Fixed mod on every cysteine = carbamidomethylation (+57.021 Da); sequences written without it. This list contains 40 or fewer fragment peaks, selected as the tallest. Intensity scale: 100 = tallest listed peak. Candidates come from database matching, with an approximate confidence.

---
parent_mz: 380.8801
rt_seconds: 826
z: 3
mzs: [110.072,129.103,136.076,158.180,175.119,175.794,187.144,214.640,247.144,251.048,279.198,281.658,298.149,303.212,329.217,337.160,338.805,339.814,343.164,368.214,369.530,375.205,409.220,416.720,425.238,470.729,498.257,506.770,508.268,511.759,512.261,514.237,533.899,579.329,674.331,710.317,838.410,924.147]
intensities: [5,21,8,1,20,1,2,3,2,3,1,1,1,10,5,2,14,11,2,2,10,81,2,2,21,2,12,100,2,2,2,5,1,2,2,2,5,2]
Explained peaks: {"175.119": "y1 +R", "303.212": "y2 +K", "579.329": "y4 +FE", "368.214": "y5²⁺ +R", "425.238": "y6²⁺ +N", "506.770": "y7²⁺ +Y", "281.658": "b4²⁺", "838.410": "b6 +FE", "416.720": "y6-NH3²⁺", "498.257": "y7-NH3²⁺", "375.205": "parent-NH3³⁺", "136.076": "immonium Y"}
Match: KYNRFEKR
Est. probability: 0.99
Modified residues: none
Calculated mass: 1139.6200 Da
Precursor error: -1.3 ppm
Intensity explained: 71%
From protein: Small ribosomal subunit protein uS17 (RPS11, P62280)
Species: Homo sapiens

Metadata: Organism(s): Homo sapiens. The study maps the p130Cas interactome in human umbilical vein endothelial cells and how it changes over time after VEGF stimulation. Cells overexpressing wild-type p130Cas or a non-phosphorylatable 15F mutant were stimulated with VEGF for 0, 10, 30 or 60 min, and p130Cas immunoprecipitates were analysed by label-free LC-MS/MS. Isotype-matched IgG control immunoprecipitates served as background controls, with three biological replicates each in technical duplicate. Recorded for this sample: strain: HUVEC; material: endothelial cell lysate immunoprecipitate; treatment: untreated; time: 0 min; method: nanoLC-MS/MS Q Exactive, label-free DDA. The digestion used trypsin. Fragmentation method: HCD.